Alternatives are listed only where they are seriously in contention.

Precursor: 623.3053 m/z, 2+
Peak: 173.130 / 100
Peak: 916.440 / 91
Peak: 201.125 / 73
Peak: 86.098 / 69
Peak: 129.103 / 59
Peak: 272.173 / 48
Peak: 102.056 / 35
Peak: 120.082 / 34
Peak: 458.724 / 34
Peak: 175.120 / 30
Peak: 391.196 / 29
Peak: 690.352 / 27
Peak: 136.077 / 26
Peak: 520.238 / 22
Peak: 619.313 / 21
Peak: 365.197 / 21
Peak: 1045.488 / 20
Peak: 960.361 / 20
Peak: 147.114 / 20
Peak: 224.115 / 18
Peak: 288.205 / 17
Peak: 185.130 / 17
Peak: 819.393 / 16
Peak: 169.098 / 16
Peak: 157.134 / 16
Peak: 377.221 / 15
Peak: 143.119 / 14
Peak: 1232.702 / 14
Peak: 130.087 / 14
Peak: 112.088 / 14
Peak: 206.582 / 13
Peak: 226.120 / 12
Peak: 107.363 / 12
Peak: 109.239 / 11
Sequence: SIEPEAVESRE (prob. 99%)
Mods: none
Chemical formula: C51H84N14O22
Intensity explained: 55%
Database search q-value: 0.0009
Residues whose order the peaks leave open: S1-I2, S9-E11
Ion assignments:
Peak: 173.130 / 100 [a2]
Peak: 916.440 / 91 [y8]
Peak: 201.125 / 73 [b2]
Peak: 86.098 / 69 [L/I immonium]
Peak: 129.103 / 59 [n/a]
Peak: 272.173 / 48 [n/a]
Peak: 102.056 / 35 [E immonium]
Peak: 120.082 / 34 [n/a]
Peak: 458.724 / 34 [y8++]
Peak: 175.120 / 30 [n/a]
Peak: 391.196 / 29 [y3]
Peak: 690.352 / 27 [y6]
Peak: 136.077 / 26 [n/a]
Peak: 520.238 / 22 [y4]
Peak: 619.313 / 21 [y5]
Peak: 365.197 / 21 [n/a]
Peak: 1045.488 / 20 [y9]
Peak: 960.361 / 20 [n/a]
Peak: 147.114 / 20 [n/a]
Peak: 224.115 / 18 [n/a]
Peak: 288.205 / 17 [n/a]
Peak: 185.130 / 17 [n/a]
Peak: 819.393 / 16 [y7]
Peak: 169.098 / 16 [n/a]
Peak: 157.134 / 16 [n/a]
Peak: 377.221 / 15 [n/a]
Peak: 143.119 / 14 [n/a]
Peak: 1232.702 / 14 [n/a]
Peak: 130.087 / 14 [n/a]
Peak: 112.088 / 14 [R-NH3 immonium]
Peak: 206.582 / 13 [n/a]
Peak: 226.120 / 12 [n/a]
Peak: 107.363 / 12 [n/a]
Peak: 109.239 / 11 [n/a]

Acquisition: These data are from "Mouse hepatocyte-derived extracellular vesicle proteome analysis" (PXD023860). organism=Mus musculus. The peptides result from digestion with trypsin. Source instrument: Q Exactive.